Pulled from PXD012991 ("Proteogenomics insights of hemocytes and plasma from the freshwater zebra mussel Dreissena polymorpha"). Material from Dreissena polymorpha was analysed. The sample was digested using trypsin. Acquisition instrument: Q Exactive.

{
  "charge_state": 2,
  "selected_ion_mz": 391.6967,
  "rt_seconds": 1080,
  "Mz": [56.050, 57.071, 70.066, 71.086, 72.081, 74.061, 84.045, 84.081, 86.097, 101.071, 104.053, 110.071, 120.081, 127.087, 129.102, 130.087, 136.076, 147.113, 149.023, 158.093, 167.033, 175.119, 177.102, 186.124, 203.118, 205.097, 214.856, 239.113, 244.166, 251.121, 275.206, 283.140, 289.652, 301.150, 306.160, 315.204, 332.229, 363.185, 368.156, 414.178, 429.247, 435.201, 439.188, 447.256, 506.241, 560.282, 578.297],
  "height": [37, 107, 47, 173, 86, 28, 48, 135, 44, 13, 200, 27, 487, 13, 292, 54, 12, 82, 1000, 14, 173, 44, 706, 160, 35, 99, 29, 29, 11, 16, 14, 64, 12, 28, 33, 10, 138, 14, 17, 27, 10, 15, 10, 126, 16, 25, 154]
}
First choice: GFMDGKK
Chance of being right: 99%
Alternatives: none close
Chemical formula: C34H55N9O10S
Calculated monoisotopic mass: 781.3793 Da
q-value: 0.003
Protein match: Myosin motor domain-containing protein (DPMN_026642, A0A9D4RDQ0)
Taxon: Dreissena polymorpha
Precursor neutral mass: 781.379 Da
Peaks accounted for: y1 147.113, y2 275.206, y3 332.229, y4 447.256, y5 578.297, y5(2+) 289.652, y6(2+) 363.185, b2 205.097, y1-H2O 129.102, y1-NH3 130.087, y3-NH3 315.204, y4-H2O 429.247, y5-H2O 560.282, a2 177.102, internal-GK 186.124, internal-DGK 301.150, K-NH3 immonium 84.081, M immonium 104.053, F immonium 120.081